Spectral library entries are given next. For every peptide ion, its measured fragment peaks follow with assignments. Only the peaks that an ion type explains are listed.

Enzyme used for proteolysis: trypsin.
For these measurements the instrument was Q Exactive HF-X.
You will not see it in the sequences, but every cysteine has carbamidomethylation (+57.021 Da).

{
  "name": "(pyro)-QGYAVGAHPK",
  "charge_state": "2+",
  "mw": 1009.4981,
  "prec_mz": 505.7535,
  "x": [101.071, 110.071, 129.102, 130.086, 136.075, 147.112, 244.165, 266.124, 304.128, 332.123, 365.192, 375.165, 381.224, 403.160, 509.282, 608.350, 679.387],
  "abundance": [11, 78, 75, 34, 69, 43, 38, 45, 31, 81, 13, 19, 9, 38, 100, 37, 17],
  "annotation": ["immonium Q", "immonium H", "y1-H2O", "y1-NH3", "immonium Y", "y1", "y2", "int(GAH)", "a3", "b3", "int(VGAH)", "a4", "y3", "b4", "y5", "y6", "y7"]
}
Confidence: 99%

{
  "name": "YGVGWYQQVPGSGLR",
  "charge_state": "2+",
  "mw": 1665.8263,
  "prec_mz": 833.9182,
  "x": [136.076, 159.091, 175.121, 221.093, 377.182, 420.189, 489.274, 535.265, 563.261, 569.304, 586.331, 685.400, 813.458, 924.492, 941.516, 1104.580, 1290.660, 1347.682],
  "abundance": [26, 14, 11, 16, 5, 5, 5, 12, 6, 7, 100, 22, 24, 7, 31, 41, 7, 13],
  "annotation": ["immonium Y", "immonium W", "y1", "b2", "b4", "int(YQQ)", "y5", "a5", "b5", "y6-NH3", "y6", "y7", "y8", "y9-NH3", "y9", "y10", "y11", "y12"]
}
Confidence: 99%